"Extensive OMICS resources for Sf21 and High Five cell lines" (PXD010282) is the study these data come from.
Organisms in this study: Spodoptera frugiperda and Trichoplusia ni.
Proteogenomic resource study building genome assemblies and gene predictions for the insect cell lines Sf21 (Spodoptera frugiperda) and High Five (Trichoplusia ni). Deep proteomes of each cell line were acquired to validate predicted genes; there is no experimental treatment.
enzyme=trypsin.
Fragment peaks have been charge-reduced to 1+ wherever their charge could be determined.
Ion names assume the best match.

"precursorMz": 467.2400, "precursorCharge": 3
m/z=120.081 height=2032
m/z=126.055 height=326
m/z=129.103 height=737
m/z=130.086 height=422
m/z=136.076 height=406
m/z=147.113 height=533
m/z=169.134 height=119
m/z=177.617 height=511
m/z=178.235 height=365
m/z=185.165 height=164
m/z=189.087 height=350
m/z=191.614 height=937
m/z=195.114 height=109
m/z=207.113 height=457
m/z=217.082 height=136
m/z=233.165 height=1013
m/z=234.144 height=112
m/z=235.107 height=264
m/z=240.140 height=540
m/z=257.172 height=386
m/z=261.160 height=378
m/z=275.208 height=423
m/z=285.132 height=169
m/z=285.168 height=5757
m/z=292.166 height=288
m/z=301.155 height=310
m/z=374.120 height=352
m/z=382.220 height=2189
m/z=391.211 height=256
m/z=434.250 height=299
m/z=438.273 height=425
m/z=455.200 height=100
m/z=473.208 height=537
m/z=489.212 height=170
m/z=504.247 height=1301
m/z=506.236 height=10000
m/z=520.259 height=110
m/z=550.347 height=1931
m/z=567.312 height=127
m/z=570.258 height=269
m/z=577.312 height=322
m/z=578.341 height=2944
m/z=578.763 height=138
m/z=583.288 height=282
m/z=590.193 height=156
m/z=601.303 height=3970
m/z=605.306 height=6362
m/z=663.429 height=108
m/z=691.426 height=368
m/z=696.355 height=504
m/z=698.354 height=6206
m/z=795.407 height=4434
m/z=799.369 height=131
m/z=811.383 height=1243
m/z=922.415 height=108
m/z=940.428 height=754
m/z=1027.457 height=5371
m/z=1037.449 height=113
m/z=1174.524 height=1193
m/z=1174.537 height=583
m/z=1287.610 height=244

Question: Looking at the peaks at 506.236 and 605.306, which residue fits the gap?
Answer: Between the peaks lies a gap of 99.070, matching valine (V), for which the residue mass is 99.068.

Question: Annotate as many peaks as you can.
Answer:
y1+ +K	147.113
y4+ +PME	504.247
y5+ +P	601.303
y5++	301.155
y6+ +P	698.354
y7+ +P	795.407
b3+ +RSF	391.211
b4+ +D	506.236
b5+ +V	605.306
y1-H2O+	129.103
y1-NH3+	130.086
y5-H2O+	583.288
b4-NH3+	489.212
a5+	577.312
internal-PP	195.114
internal-SF-CO	207.113
internal-SF	235.107
internal-PPP	292.166
internal-PPME	455.200
internal-PPPPM	520.259
imm(F)	120.081

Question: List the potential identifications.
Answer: RSFDVPPPPMEK
Match confidence: 99%